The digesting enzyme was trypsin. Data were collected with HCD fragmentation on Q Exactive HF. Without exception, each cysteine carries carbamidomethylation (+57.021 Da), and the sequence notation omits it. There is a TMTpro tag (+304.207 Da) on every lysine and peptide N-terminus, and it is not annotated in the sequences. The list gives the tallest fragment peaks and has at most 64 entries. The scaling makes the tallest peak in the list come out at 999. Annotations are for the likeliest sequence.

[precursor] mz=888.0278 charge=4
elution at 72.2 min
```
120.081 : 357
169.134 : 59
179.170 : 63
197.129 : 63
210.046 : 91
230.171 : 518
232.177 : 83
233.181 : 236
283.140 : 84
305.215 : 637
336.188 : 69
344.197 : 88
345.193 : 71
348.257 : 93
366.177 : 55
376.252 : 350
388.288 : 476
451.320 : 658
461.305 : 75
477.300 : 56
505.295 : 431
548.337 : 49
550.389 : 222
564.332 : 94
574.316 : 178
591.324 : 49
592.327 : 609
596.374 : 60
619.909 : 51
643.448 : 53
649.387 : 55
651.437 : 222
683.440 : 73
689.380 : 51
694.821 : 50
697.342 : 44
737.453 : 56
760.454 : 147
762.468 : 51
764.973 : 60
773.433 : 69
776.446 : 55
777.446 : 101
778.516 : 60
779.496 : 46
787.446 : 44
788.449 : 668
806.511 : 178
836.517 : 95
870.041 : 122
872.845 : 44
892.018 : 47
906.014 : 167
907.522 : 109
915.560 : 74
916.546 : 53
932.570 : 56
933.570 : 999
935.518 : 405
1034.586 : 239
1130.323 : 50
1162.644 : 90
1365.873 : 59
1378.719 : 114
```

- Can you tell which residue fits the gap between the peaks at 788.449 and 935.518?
  The peaks are 147.069 apart, matching phenylalanine (F) with residue mass 147.068.

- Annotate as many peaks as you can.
  120.081 = imm. F, 169.134 = internal PV-CO, 197.129 = internal PV, 283.140 = internal PGQ, 305.215 = tag ion, 344.197 = internal PVF, 348.257 = a1, 376.252 = b1, 451.320 = y1, 477.300 = a2, 505.295 = b2, 548.337 = internal DK, 550.389 = y2, 564.332 = a3, 574.316 = b3-H2O, 592.327 = b3, 596.374 = internal YK, 643.448 = internal KPI, 649.387 = internal TDK, 651.437 = y3, 683.440 = y7++, 689.380 = b4, 760.454 = a5, 762.468 = y4-NH3, 764.973 = y8++, 777.446 = internal QTDK, 779.496 = y4, 788.449 = b5, 806.511 = internal KPIY, 836.517 = y5, 870.041 = y10++, 872.845 = b15+++, 906.014 = b11++, 907.522 = a6, 915.560 = y6-H2O, 916.546 = y6-NH3, 933.570 = y6, 935.518 = b6, 1034.586 = b7, 1162.644 = b8, 1365.873 = y7, 1378.719 = b10

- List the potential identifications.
  AESPVFVQTDKPIYKPGQTVK
Estimated confidence: almost certain